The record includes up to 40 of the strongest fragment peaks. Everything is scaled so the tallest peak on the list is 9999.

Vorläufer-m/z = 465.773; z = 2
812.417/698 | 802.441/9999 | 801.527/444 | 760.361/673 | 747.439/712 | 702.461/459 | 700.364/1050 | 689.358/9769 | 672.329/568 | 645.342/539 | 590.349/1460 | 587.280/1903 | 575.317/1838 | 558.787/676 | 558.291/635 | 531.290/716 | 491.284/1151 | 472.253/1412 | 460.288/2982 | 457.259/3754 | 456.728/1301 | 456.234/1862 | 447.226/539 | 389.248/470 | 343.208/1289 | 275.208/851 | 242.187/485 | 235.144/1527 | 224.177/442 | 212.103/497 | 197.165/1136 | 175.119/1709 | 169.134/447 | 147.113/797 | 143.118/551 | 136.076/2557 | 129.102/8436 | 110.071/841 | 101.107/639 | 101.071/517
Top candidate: KLNDAITR
Match confidence: 99%
Share of listed intensity explained: 49%; Bonds covered: 6 of 7; Protein: OmpA/MotB domain protein (Celly_2774, F0RB14); Position in protein: 112-119; Protein's organism: Cellulophaga lytica; Precursor neutral mass: 929.531 Da; Residues the ladder does not order: I6-T7
Explained peaks: 101.107 a1; 175.119 y1; 224.177 b2-18; 242.187 b2; 389.248 y3; 457.259 p-17^2; 460.288 y4; 558.291 y5-17; 575.317 y5; 672.329 y6-17; 689.358 y6; 802.441 y7

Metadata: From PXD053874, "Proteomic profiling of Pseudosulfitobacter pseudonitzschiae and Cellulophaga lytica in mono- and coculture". Species in the dataset: Cellulophaga lytica and Pseudosulfitobacter pseudonitzschiae. The sample: material: cells from agar colonies; medium: RMAR agar (1.2% agar). The digest was prepared with trypsin. Tandem mass spectra were obtained on Orbitrap Exploris 480 by means of HCD fragmentation.